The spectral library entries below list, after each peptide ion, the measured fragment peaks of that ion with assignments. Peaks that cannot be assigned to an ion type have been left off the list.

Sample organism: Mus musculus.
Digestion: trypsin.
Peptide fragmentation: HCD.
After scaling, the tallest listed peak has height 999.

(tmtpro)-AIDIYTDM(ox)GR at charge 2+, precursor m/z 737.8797
(136.076 27) = immonium Y
(158.092 20) = y1-NH3
(175.119 54) = y1
(232.140 24) = y2
(305.214 14) = intact tag
(315.177 137) = y3-CH4SO
(348.257 20) = a1
(376.251 54) = b1
(379.175 66) = y3
(461.341 11) = a2
(489.336 30) = b2
(604.362 120) = b3
(689.451 23) = a4
(694.316 18) = y6-CH4SO
(705.880 999) = precursor-CH4SO²⁺
(717.446 64) = b4
(728.873 18) = precursor-H2O²⁺
(807.399 109) = y7-CH4SO
(852.515 15) = a5
(871.398 46) = y7
(880.509 33) = b5
(922.422 23) = y8-CH4SO
(1035.509 32) = y9-CH4SO
(1068.590 28) = a7
(1096.583 97) = b7
(1099.506 20) = y9
Estimated probability: 99%

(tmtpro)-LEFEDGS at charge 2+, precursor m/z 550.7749
(120.081 581) = immonium F
(145.061 467) = y2-H2O
(163.071 166) = y2
(173.056 99) = int(DG)
(217.082 19) = int(ED-CO)
(227.066 97) = int(ED-H2O)
(245.077 61) = int(ED)
(249.123 51) = int(EF-CO)
(259.108 20) = int(EF-H2O)
(260.088 298) = y3-H2O
(277.118 109) = int(EF)
(278.098 40) = y3
(305.214 44) = intact tag
(374.134 22) = int(FED-H2O)
(389.130 25) = y4-H2O
(390.303 62) = a1
(392.145 77) = int(FED)
(418.298 294) = b1
(519.346 56) = a2
(536.199 17) = y5-H2O
(541.770 42) = precursor-H2O²⁺
(547.340 999) = b2
(666.414 134) = a3
(676.399 65) = b3-H2O
(694.409 790) = b3
(795.457 116) = a4
(805.442 40) = b4-H2O
(823.451 563) = b4
(920.469 22) = b5-H2O
(938.479 410) = b5
(995.500 47) = b6
Estimated probability: 99%

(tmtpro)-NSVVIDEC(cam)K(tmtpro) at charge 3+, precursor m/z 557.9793
(185.165 54) = int(VI-CO)
(201.123 31) = int(ID-CO)
(213.160 33) = int(VI)
(217.082 50) = int(DE-CO)
(229.118 118) = int(ID)
(245.077 112) = int(DE)
(297.666 27) = y2-NH3²⁺
(305.214 47) = intact tag
(306.179 153) = y2²⁺
(328.187 59) = int(VID)
(358.161 32) = int(IDE)
(361.696 24) = y3-H2O²⁺
(370.701 13) = y3²⁺
(405.108 15) = int(DEC(cam))
(419.209 12) = y4-H2O²⁺
(419.258 51) = b1
(428.215 18) = y4²⁺
(451.320 552) = y1
(478.295 16) = a2
(484.759 12) = y5²⁺
(488.279 64) = b2-H2O
(506.290 303) = b2
(577.364 92) = a3
(587.348 62) = b3-H2O
(594.324 15) = y2-NH3
(605.358 765) = b3
(611.351 545) = y2
(676.432 41) = a4
(687.401 11) = b4-NH3
(704.427 999) = b4
(722.383 93) = y3-H2O
(740.394 222) = y3
(789.515 16) = a5
(817.511 176) = b5
(837.410 48) = y4-H2O
(855.421 427) = y4
(932.539 142) = b6
(950.493 30) = y5-H2O
(968.505 121) = y5
(1033.589 11) = a7
(1061.580 64) = b7
(1067.573 17) = y6
Estimated probability: 99%